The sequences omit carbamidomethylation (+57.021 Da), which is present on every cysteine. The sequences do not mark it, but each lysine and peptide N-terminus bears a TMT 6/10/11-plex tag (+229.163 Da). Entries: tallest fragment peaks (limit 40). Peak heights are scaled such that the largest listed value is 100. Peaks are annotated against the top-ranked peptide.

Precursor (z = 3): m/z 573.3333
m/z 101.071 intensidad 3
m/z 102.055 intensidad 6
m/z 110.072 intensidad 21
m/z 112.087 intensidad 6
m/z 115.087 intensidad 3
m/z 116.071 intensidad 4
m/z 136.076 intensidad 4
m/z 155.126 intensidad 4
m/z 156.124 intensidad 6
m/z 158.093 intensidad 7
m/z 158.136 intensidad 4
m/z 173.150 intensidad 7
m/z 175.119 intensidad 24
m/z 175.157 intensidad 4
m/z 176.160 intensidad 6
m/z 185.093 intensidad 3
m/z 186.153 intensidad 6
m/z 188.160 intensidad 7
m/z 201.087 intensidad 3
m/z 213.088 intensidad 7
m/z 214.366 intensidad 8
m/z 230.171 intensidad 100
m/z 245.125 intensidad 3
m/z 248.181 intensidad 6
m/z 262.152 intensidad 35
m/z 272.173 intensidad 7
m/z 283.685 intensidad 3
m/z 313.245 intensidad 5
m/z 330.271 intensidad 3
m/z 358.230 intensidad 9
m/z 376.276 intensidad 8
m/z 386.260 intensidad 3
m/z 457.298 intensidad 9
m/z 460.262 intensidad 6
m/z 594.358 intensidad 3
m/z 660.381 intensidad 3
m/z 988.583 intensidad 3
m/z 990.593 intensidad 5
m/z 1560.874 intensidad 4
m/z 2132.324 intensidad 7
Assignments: immonium Q 101.07, immonium E 102.06, immonium R-NH3 112.09, y1-NH3 158.09, y1 175.12, tag ion 230.17, y2-NH3 245.13, y2 262.15, b2 460.26, b4 660.38
Ranked matches:
  TEVTVKQPDSR	very likely
PTMs: only the fixed ones
Molecular formula: C68[13C]8H130N18[15N]2O24
Monoisotopic mass: 1716.9776 Da
Error: +0.3 ppm
Share of listed intensity explained: 53%
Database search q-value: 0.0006
Protein: Immunoglobulin superfamily member 3 (IGSF3, O75054)
Protein's organism: Homo sapiens
Stretches of unproven order: T1-E2, V3-T4, V5-D9

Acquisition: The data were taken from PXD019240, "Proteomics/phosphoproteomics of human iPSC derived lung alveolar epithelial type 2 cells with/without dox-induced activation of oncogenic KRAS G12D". Species of origin: Homo sapiens. Sample details: strain: iPSC line with NKX2-1 GFP and SFTPC tdTomato reporters; material: iPSC-derived alveolar epithelial type 2 cells; genotype: doxycycline-inducible KRAS G12D in AAVS1; extract: whole proteome; tmt mix: doxycycline vs vehicle. Proteins were digested with trypsin. Acquisition instrument: Q Exactive HF-X. Where isotope peaks gave a fragment's charge, it was converted to its singly charged m/z.